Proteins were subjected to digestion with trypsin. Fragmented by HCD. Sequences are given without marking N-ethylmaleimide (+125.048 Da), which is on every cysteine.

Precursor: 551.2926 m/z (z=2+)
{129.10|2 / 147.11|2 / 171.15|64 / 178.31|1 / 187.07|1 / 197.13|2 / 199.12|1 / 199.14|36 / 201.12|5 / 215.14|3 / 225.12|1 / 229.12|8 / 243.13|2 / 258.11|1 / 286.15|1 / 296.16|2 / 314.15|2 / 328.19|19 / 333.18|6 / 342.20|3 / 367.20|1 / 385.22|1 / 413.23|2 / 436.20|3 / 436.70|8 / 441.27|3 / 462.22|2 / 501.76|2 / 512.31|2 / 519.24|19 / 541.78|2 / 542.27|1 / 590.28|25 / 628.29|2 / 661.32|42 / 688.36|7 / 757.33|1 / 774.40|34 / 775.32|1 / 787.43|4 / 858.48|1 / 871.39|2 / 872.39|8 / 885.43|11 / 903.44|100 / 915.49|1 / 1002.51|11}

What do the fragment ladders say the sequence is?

Given a precursor m/z of 551.2926 and a charge of 2+, the neutral mass equals 1100.571 Da.

For the y series, read from the C-terminus and start from water plus a proton (19.018):
y1 147.11: +128.09 = K
y 333.18: +186.07 = possibly W, or A + D, or E + G (order not shown)
y 462.22: +129.04 = E
y 519.24: +57.02 = G
y 590.28: +71.04 = A
y 661.32: +71.04 = A
y 774.40: +113.08 = L/I
y 903.44: +129.04 = E
y 1002.51: +99.07 = V
How far from the last y ion to MH+? 99.07 = V

b ions: N-terminus first, starting mass one proton (1.007):
b2 199.14: +198.13 = maybe V + V
b3 328.19: +129.05 = E
b4 441.27: +113.08 = L/I
b5 512.31: +71.04 = A

Sequence with mass gaps: VVELAAGE[gap 186.07]K. Read L as L or I.

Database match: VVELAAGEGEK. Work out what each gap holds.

GE weighs 186.064, for the gap of 186.07.
Calculated mass 1100.571 Da; observed 1100.571 Da.

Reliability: almost certain, 99%
Matched peaks: 129.10: y1-H2O; 147.11: y1; 171.15: a2; 187.07: internal-GE; 199.14: b2; 201.12: internal-VE-CO; 215.14: internal-EL-CO; 225.12: internal-EL-H2O; 229.12: internal-VE; 243.13: internal-EL; 258.11: internal-AGE; 328.19: b3; 333.18: y3; 342.20: internal-VEL; 441.27: b4; 462.22: y4; 501.76: y10^2; 512.31: b5; 519.24: y5; 590.28: y6; 661.32: y7; 774.40: y8; 885.43: y9-H2O; 903.44: y9; 1002.51: y10